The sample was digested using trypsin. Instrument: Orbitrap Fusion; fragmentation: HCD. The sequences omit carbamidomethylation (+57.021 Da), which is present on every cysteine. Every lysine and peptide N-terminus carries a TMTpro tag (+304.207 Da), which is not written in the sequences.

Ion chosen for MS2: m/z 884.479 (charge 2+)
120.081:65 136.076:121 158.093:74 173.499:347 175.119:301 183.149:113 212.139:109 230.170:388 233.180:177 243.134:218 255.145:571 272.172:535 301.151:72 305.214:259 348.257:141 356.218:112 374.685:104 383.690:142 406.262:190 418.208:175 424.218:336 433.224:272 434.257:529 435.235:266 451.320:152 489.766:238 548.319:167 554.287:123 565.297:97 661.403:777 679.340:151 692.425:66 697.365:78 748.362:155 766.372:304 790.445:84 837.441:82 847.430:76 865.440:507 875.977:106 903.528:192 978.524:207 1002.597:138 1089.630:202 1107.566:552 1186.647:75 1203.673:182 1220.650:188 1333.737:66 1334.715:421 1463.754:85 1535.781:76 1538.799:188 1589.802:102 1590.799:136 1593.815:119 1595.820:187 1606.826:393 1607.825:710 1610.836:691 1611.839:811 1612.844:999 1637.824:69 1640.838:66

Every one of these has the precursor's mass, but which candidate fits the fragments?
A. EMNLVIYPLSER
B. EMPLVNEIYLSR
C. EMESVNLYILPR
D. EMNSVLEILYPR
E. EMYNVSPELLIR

Option: D; peptide: EMNSVLEILYPR. How many b and y ions match? 7 for A, 5 for B, 8 for C, 20 for D and 5 for E.

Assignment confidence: high, 90%
Annotated peaks:
y5 661.40
y2-NH3 255.15
b7 1107.57
y2 272.17
b1 434.26
b5 865.44
y11 1334.72
b4 766.37
y1 175.12
y3 435.24
whole tag 305.21
int LE 243.13
b6 978.52
y9 1089.63
y7 903.53
a1 406.26
b8 1220.65
y10 1203.67
y3-NH3 418.21
y4 548.32
b4-H2O 748.36
b3 679.34
y8 1002.60
immonium Y 136.08
int LEI 356.22
prec-NH3 2+ 875.98
b2 565.30
y6 790.45
a5 837.44
b5-H2O 847.43
y10-NH3 1186.65
y1-NH3 158.09
int NSV 301.15
b9 1333.74